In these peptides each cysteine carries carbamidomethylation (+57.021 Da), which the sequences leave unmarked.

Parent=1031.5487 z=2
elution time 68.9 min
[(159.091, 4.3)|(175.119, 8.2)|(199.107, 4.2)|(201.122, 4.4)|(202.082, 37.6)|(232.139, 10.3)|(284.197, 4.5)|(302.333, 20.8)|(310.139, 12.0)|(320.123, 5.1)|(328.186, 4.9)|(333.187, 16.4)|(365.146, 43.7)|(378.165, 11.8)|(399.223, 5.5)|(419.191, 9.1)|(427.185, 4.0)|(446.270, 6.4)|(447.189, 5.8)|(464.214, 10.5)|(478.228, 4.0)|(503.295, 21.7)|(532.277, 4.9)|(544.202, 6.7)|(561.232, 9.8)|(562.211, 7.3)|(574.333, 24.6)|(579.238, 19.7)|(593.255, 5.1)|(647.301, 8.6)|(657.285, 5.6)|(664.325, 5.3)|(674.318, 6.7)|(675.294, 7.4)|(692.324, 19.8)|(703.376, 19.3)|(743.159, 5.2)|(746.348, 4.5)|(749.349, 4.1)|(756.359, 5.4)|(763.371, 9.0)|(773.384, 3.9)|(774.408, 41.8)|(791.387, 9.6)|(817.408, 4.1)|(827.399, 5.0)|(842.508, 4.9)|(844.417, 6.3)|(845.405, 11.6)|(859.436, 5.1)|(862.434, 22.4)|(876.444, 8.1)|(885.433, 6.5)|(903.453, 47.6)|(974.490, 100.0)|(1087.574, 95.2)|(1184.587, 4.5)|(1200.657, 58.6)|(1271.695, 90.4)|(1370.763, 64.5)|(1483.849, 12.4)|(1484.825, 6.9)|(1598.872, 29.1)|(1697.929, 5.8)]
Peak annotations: y1+ at 175.12, b2+ at 202.08, y2+ at 232.14, int IVA at 284.20, int VDI at 328.19, y3+ at 333.19, b3+ at 365.15, int YVD at 378.17, int DIVA at 399.22, y4+ at 446.27, b4-NH3+ at 447.19, b4+ at 464.21, y5+ at 503.30, b5-H2O+ at 561.23, b5-NH3+ at 562.21, y6+ at 574.33, b5+ at 579.24, a6+ at 664.33, b6-H2O+ at 674.32, b6-NH3+ at 675.29, b6+ at 692.32, y7+ at 703.38, b7-H2O+ at 773.38, y8+ at 774.41, b7+ at 791.39, b8-H2O+ at 844.42, b8-NH3+ at 845.41, b8+ at 862.43, y9-H2O+ at 885.43, y9+ at 903.45, y10+ at 974.49, y11+ at 1087.57, y12+ at 1200.66, y13+ at 1271.70, y14+ at 1370.76, y15+ at 1483.85, y16+ at 1598.87, y17+ at 1697.93
What it could be:
- SNYVDIVAILAEAEAGLTGR, probability 99%
Mods: none
Calculated mass: 2061.0742 Da
Precursor mass error: +4.2 ppm
Intensity explained: 85%
Bonds covered: 18 of 19
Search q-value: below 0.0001

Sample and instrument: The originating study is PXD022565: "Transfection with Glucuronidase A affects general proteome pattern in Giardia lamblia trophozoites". Taxon: Giardia duodenalis assemblage B. The sample: strain: WBC6; material: trophozoites; genotype: wild type (untransfected); medium: modified TYI-S-33. Digestion was done with trypsin. Instrument and fragmentation method: Q Exactive HF, HCD.